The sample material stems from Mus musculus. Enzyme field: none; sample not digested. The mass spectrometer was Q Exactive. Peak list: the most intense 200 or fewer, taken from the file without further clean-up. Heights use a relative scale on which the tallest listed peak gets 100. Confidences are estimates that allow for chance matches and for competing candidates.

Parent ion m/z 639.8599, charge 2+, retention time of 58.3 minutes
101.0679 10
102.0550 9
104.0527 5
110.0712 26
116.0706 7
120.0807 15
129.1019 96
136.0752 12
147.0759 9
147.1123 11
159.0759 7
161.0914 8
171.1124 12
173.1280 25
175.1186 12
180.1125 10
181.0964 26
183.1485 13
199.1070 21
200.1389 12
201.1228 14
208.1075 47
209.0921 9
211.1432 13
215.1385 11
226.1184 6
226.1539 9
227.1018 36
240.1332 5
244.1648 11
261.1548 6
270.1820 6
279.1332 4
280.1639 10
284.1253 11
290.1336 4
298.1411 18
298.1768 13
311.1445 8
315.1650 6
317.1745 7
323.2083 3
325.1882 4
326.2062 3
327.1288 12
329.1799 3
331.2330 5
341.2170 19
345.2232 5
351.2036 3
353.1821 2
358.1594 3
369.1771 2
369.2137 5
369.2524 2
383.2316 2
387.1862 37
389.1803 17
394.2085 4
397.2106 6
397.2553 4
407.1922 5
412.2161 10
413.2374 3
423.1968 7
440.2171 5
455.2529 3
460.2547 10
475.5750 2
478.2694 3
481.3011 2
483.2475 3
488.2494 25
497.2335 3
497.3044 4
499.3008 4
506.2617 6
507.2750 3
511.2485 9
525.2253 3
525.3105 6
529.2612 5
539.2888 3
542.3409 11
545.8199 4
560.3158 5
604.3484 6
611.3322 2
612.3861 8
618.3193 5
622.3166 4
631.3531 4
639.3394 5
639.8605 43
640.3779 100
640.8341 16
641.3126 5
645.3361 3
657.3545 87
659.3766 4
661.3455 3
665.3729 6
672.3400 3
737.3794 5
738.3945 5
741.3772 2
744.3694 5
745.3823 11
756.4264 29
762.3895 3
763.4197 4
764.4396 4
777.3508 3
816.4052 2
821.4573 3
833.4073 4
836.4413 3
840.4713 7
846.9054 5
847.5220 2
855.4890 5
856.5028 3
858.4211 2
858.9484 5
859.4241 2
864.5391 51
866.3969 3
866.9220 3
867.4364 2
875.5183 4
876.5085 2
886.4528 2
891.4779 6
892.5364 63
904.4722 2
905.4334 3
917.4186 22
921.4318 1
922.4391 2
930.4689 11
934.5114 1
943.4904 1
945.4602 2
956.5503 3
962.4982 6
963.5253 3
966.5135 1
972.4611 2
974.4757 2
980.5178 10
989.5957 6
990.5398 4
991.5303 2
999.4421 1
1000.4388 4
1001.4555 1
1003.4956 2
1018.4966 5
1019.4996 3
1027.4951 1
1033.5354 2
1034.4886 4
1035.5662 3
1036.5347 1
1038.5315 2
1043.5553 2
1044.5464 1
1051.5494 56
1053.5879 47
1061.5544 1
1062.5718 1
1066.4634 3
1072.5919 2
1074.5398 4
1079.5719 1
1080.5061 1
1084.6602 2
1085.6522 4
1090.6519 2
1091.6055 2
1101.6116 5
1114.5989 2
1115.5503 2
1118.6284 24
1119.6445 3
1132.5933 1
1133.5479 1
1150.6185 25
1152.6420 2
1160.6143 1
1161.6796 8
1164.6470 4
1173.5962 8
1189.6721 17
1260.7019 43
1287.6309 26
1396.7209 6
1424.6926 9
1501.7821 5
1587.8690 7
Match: KVASRPGPVPEAA
Reliability: secure, 99%
Chemical formula: C56H95N17O17
Calculated mass: 1277.7092 Da
Matched intensity: 24%
Bonds covered: 8 of 12
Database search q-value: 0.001
Protein match: Myosin-14 (Myh14, Q6URW6)
Species: Mus musculus
Neutral mass: 1277.705 Da
Assigned peaks:
102.06: immonium E
161.09: y2
211.14: b2-NH3
290.13: y3
298.14: int. PEA
351.20: int. PGPV
369.18: y4-H2O
369.21: b4-NH3
387.19: y4
525.31: b5-NH3
542.34: b5
622.32: y7-H2O
631.35: p-NH3^2
639.86: p^2
737.38: y8
864.54: a9
875.52: b9-NH3
892.54: b9
962.50: y10-H2O
980.52: y10
989.60: b10
1033.54: y11-H2O
1051.55: y11
1101.61: b11-NH3
1118.63: b11
1132.59: y12-H2O
1150.62: y12
1189.67: b12
Looks chimeric with: NIYRNPQNSSQSADGLR/3 at m/z 640.65, with y1 175.12, y3 345.22, y6 618.32, y8 833.41, b7 886.45, y10 1034.49